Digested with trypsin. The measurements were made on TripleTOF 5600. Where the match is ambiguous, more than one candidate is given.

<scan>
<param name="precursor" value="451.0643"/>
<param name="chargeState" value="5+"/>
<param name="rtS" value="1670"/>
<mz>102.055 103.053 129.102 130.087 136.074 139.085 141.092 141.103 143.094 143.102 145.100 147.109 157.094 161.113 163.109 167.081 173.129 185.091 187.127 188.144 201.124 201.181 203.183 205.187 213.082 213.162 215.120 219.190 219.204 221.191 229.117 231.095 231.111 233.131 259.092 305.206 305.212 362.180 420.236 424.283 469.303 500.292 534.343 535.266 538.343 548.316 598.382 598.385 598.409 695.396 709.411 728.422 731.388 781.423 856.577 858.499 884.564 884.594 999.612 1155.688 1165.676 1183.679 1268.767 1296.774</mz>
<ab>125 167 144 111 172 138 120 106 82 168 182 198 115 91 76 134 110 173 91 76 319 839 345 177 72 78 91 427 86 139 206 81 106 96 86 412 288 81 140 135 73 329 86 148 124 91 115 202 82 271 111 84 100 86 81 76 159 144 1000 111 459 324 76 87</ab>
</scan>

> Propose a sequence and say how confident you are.
[iTRAQ8plex]-FK[iTRAQ8plex]DPSIVEEFK[iTRAQ8plex]
Confidence: 95%

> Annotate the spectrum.
y2 (598.385) | b2 (884.594) | b3 (999.612) | b5 (1183.679) | b6 (1296.774) | y3-H2O (709.411) | b5-H2O (1165.676) | a1 (424.283) | a2 (856.577) | a5 (1155.688) | imm(E) (102.055) | tag ion (305.212)

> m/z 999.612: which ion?
That's b3 at m/z 999.612, in other words the first 3 residues (FKD), charge 1+.